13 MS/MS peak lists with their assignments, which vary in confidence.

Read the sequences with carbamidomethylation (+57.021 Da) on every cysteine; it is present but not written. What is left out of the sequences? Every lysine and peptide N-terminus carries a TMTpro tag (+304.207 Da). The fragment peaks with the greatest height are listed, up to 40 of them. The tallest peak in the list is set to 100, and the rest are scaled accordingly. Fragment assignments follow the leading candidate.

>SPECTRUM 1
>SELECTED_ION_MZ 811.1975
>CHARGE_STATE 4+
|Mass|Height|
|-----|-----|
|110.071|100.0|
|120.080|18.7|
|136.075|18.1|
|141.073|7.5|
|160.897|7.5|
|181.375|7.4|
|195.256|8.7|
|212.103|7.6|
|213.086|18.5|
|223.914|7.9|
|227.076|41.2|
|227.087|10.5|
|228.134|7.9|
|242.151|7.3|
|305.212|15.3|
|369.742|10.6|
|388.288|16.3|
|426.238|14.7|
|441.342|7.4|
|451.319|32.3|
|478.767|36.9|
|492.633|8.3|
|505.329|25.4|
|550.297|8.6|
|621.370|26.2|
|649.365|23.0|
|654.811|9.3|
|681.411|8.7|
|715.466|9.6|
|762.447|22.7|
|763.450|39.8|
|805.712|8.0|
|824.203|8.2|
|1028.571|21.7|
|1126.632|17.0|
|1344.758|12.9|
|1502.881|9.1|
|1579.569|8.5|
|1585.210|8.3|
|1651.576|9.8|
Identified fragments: immonium H = 110.071, internal GAV = 228.134, internal AVA = 242.151, cleaved tag = 305.212, y1 = 451.319, b7²⁺ = 478.767, b3 = 550.297, a4 = 621.370, b4 = 649.365, b5 = 762.447, b9 = 1126.632, y11 = 1502.881
Rank 1: GMGVIHGAVADELANPASAILDIDRK 90%
Calculated monoisotopic mass: 3240.7786 Da

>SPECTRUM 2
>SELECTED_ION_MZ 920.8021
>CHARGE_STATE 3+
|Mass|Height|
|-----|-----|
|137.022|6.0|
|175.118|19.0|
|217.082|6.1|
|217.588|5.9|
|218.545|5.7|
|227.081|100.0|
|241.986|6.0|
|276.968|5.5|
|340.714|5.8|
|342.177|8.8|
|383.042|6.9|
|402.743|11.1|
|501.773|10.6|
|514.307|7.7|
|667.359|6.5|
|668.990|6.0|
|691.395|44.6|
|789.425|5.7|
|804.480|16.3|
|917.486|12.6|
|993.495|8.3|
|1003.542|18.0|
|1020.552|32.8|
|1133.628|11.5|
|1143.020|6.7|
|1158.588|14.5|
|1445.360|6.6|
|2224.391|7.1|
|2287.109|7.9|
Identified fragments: y1 = 175.118, internal INN = 342.177, y5 = 667.359, b4 = 691.395, y7-CH4SO = 789.425, b5 = 804.480, y8-CH4SO = 917.486, b7 = 1020.552, b8 = 1133.628
Rank 1: GESLLDTINNLSAM(ox)QADM(ox)FVVR 90%
Calculated monoisotopic mass: 2759.3795 Da

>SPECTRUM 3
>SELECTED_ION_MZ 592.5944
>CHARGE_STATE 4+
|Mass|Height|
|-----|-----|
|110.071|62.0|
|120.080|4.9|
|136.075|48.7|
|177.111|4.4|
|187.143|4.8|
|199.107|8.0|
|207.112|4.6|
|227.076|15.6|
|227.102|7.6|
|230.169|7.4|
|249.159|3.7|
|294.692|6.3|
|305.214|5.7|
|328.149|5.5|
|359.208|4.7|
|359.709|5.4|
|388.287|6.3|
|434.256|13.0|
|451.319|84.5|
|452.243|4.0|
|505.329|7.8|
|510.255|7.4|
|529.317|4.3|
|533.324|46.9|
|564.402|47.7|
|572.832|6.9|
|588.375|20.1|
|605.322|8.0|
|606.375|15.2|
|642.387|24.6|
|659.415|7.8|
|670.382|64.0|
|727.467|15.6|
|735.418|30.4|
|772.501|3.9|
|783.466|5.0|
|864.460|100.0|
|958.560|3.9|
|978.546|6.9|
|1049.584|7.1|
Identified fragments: immonium H = 110.071, internal PE-CO = 199.107, internal PE = 227.102, y2²⁺ = 294.692, cleaved tag = 305.214, internal PET = 328.149, b1 = 434.256, y1 = 451.319, a2 = 505.329, b2 = 533.324, y2 = 588.375, a3 = 642.387, y3 = 659.415, b3 = 670.382, y4 = 772.501
Rank 1: EVHVPETISVAELAHK 90%
Calculated monoisotopic mass: 2366.3455 Da

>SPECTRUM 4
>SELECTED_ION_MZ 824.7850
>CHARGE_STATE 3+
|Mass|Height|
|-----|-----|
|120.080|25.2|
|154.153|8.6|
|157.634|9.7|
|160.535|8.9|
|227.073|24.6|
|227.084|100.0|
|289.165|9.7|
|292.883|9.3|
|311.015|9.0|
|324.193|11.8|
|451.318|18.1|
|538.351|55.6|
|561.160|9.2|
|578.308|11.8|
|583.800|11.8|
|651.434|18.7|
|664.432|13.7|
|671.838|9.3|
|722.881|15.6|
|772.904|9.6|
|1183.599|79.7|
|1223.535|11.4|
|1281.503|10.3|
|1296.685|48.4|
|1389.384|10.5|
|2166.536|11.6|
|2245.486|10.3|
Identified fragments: immonium F = 120.080, b3²⁺ = 324.193, y1 = 451.318, y2 = 538.351, y3 = 651.434, b12²⁺ = 772.904, b9 = 1183.599, b10 = 1296.685
Rank 1: RADGSGTSFIFTNYLSK 90%
Calculated monoisotopic mass: 2471.3306 Da

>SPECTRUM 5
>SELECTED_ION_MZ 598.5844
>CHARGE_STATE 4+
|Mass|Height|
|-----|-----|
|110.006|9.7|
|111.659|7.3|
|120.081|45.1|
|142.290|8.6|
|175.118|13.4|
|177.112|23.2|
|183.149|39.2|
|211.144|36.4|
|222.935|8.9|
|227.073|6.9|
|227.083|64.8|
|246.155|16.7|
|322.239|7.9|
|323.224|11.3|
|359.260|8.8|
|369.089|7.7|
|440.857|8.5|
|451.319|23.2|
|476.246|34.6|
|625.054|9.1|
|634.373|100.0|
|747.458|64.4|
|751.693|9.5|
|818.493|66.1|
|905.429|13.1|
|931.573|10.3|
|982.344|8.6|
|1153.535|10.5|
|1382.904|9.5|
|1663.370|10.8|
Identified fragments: y1 = 175.118, internal IP-CO = 183.149, internal IP = 211.144, y2 = 246.155, y4 = 476.246, b3 = 634.373, b4 = 747.458, b5 = 818.493, b6 = 931.573
Rank 1: SIELAIPLVSAAMDTVTEAR 90%
Calculated monoisotopic mass: 2390.3052 Da

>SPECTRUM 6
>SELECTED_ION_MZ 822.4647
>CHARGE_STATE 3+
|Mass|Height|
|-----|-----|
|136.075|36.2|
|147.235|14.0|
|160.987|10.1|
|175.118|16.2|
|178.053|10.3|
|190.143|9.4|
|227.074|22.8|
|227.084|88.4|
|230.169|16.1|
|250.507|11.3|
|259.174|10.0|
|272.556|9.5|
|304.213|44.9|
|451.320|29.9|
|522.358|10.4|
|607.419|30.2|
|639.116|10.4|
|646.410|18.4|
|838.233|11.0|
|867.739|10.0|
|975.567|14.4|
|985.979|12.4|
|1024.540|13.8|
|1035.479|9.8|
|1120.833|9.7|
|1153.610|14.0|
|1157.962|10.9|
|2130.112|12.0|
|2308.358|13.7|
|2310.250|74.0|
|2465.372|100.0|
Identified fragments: immonium Y = 136.075, y1 = 175.118, y2²⁺ = 304.213, y2 = 607.419, b3 = 646.410, b6 = 975.567, y14²⁺ = 1024.540, parent = 2465.372
Rank 1: LLDTIDTYYELVDKR 85%; something else 15%
Calculated monoisotopic mass: 2464.3710 Da

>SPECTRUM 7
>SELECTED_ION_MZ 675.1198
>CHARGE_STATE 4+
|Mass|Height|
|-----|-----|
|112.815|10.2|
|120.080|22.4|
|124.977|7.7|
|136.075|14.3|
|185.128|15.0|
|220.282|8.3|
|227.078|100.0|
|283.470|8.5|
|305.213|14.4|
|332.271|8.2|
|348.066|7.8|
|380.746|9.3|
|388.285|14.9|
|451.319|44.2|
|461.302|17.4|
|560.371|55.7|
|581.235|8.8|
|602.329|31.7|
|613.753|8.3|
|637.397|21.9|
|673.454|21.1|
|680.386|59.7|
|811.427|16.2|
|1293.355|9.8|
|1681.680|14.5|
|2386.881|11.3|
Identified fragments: cleaved tag = 305.213, y1 = 451.319, b2 = 461.302, b3 = 560.371, b4 = 673.454, y4 = 680.386, y5 = 811.427
Rank 1: VGVISDEQAIESLAGIMGGDK 90%
Calculated monoisotopic mass: 2696.4552 Da

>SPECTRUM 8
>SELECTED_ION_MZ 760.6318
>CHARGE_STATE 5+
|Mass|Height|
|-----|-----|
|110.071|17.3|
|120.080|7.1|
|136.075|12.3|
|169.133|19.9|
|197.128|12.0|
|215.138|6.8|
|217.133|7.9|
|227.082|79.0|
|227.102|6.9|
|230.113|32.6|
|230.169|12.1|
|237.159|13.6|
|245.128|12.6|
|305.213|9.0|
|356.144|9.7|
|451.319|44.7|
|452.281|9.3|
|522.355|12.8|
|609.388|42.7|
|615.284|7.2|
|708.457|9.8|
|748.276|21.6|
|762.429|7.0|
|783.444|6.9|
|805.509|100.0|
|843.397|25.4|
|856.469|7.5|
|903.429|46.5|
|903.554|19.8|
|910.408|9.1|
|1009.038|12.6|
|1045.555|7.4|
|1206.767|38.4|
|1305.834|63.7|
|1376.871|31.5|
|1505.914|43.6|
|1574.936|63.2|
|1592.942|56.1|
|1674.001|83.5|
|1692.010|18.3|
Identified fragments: immonium F = 120.080, immonium Y = 136.075, internal VP-CO = 169.133, internal VP = 197.128, internal PF-CO = 217.133, internal PE = 227.102, internal PF = 245.128, cleaved tag = 305.213, internal PEE = 356.144, y1 = 451.319, y2 = 522.355, y3 = 609.388, y4 = 708.457, y5 = 805.509, y17-H2O²⁺ = 1045.555, b5 = 1206.767, b6 = 1305.834, b7 = 1376.871, b8 = 1505.914, b9-H2O = 1574.936, b9 = 1592.942, b10-H2O = 1674.001, b10 = 1692.010
Rank 1: VKQELVAESVIPEEYGGDVPFVPVSAK 90%
Calculated monoisotopic mass: 3798.1277 Da

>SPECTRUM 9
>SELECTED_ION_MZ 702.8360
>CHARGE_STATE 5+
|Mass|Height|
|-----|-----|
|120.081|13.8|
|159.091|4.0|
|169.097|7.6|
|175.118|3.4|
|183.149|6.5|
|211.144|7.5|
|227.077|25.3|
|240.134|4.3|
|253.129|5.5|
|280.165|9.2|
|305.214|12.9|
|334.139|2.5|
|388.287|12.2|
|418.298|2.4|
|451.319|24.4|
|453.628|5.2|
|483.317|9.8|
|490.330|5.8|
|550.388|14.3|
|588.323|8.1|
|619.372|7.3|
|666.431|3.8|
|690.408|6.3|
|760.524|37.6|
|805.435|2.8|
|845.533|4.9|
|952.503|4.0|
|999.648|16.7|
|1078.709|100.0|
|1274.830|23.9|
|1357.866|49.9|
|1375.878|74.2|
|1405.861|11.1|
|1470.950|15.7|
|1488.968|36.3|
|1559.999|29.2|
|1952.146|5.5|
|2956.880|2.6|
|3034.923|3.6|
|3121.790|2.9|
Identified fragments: immonium F = 120.081, internal PA = 169.097, internal LP-CO = 183.149, internal LP = 211.144, internal PAA = 240.134, cleaved tag = 305.214, internal AFD = 334.139, y1 = 451.319, b3²⁺ = 483.317, internal GK = 490.330, y2 = 550.388, internal EGK = 619.372, internal AEGK = 690.408, y4 = 760.524, y7 = 999.648, b4 = 1078.709, b6 = 1274.830, b7-H2O = 1357.866, b7 = 1375.878, b8-H2O = 1470.950, b8 = 1488.968, b9 = 1559.999
Rank 1: EKVLPVTIAFDAEGKPAAPLVK 90%
Calculated monoisotopic mass: 3509.1379 Da

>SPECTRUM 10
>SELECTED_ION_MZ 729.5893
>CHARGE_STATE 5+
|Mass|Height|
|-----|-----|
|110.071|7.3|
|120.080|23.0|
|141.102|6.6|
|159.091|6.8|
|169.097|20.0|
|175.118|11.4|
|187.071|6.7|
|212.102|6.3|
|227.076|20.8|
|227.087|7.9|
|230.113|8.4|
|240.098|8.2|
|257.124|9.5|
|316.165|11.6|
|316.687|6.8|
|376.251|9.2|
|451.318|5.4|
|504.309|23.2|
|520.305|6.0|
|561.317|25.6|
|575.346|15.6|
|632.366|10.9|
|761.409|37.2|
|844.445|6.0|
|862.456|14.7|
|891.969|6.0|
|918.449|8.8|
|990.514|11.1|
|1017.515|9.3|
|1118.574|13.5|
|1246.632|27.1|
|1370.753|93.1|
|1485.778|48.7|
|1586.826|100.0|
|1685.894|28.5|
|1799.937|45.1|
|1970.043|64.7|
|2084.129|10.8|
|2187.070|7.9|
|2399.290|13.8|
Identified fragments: immonium F = 120.080, internal PA-CO = 141.102, internal PA = 169.097, y1 = 175.118, internal GE = 187.071, internal TQ-H2O = 212.102, internal TQ = 230.113, internal QQ = 257.124, internal PAF = 316.165, b1 = 376.251, b2 = 504.309, y5 = 561.317, b3 = 575.346, b4 = 632.366, b5 = 761.409, b6-H2O = 844.445, b6 = 862.456, b7 = 990.514, b8 = 1118.574, b9 = 1246.632, y13 = 1370.753, y14 = 1485.778, y15 = 1586.826, y16 = 1685.894, y17 = 1799.937, y19 = 1970.043
Rank 1: AQAGETQQQPAFIGLNVTDGGITRPLDMAALR 99%
Calculated monoisotopic mass: 3642.9113 Da

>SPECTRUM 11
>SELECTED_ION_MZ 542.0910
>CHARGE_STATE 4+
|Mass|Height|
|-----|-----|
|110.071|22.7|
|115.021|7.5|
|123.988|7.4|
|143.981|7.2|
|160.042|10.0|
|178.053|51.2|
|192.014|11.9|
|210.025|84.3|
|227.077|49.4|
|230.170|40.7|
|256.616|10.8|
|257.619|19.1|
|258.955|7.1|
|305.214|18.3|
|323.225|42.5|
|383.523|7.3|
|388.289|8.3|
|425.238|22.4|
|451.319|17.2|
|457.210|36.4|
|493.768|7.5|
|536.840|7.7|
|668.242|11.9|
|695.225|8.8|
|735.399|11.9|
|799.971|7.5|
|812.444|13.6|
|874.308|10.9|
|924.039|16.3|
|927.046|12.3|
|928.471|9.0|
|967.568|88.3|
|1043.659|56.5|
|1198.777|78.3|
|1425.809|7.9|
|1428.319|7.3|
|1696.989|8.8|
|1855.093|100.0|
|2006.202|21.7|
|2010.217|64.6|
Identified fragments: none
Rank 1: no peptide assigned

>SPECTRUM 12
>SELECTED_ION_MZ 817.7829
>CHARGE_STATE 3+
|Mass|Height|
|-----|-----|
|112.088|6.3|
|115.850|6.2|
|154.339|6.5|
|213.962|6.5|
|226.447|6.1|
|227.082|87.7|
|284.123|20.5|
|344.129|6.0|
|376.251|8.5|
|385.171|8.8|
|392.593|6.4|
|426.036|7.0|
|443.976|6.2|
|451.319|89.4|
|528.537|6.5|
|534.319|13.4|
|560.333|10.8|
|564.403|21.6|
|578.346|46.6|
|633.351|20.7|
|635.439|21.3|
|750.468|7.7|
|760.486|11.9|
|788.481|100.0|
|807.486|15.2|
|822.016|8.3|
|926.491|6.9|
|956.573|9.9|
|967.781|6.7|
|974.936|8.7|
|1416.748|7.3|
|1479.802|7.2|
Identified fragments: internal PAD = 284.123, b1 = 376.251, internal PADT = 385.171, y1 = 451.319, b3-H2O = 560.333, y2 = 564.403, b3 = 578.346, y3 = 635.439, y4 = 750.468, a5 = 760.486, b5 = 788.481, y5 = 807.486, b7 = 956.573
Rank 1: ATTPLPADTNEQTGDAIK 99%
Calculated monoisotopic mass: 2450.3150 Da

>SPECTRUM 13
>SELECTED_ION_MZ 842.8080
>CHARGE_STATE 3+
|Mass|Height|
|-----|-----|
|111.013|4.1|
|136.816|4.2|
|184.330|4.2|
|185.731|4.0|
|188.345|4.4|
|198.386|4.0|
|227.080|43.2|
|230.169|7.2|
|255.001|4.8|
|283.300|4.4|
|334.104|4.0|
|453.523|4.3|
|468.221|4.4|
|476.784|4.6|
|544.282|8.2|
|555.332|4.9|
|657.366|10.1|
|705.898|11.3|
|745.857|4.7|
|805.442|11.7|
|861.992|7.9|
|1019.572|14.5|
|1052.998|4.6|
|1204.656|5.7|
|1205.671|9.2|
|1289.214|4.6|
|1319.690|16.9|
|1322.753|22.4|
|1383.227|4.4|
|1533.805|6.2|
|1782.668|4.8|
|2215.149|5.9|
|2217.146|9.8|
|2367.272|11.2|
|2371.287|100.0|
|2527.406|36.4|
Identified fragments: y6 = 544.282, y7 = 657.366, b9²⁺ = 805.442, b10²⁺ = 861.992, y12 = 1204.656, y13 = 1319.690, b6 = 1322.753
Rank 1: KEQNVDSVTLFIGSGAPR 90%
Calculated monoisotopic mass: 2525.4099 Da

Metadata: Digestion was done with trypsin. What were the spectra measured on? Orbitrap Exploris 480. Peaks come from MaxQuant's processed lists, in which most multiply charged fragments are given as 1+.